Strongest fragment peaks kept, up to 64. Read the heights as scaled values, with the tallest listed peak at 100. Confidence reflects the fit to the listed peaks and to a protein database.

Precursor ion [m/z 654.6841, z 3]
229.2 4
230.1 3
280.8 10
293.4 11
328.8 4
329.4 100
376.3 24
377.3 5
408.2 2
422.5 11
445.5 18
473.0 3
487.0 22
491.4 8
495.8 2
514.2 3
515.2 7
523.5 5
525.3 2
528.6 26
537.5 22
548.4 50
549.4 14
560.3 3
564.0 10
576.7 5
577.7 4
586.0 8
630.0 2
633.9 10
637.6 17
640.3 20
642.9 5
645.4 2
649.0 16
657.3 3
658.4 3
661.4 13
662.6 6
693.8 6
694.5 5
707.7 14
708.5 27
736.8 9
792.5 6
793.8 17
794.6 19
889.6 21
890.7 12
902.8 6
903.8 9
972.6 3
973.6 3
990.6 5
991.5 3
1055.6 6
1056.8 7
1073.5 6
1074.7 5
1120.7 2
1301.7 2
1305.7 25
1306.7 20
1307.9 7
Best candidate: [+229.1629]-RVGN[+0.9840]GEETPMIGDK[+229.1629] - secure
Intensity explained: 70%
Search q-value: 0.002
Taxon: Homo sapiens
Precursor neutral mass: 1961.030 Da
Stretches of unproven order: R1-N4, G5-E6
Annotation: b4++ (329.4), y1 (376.3), y1 isotope (377.3), b6++ (422.5), y6++ (445.5), b7++ or y7-H2O++ (487.0), y2 (491.4), y7++ (495.8), b3-NH3 (525.3), b8-H2O++ (528.6), b8++ (537.5), y3 (548.4), y3 isotope (549.4), y8++ (560.3), b9++ (586.0), b4-NH3 (640.3), precursor-H2O+++ (649.0), b4 (657.3), y4 (661.4), y4 isotope (662.6), b12++ (736.8), y5 (792.5), b13++ (793.8), y6 (889.6), y6 isotope (890.7), b7 (972.6), y7 (990.6), y7 isotope (991.5), b8-H2O (1055.6), b8 (1073.5), b10 (1301.7), y10 (1305.7), y10 isotope (1306.7)

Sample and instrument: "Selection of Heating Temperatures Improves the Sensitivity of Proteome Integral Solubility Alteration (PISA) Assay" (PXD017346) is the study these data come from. Derived from Homo sapiens. Sample details: material: cell line lysate. Peptides were generated by digestion with trypsin. Instrument: Orbitrap Fusion, CID. Fragment masses are of low resolution, good to about 0.5 m/z.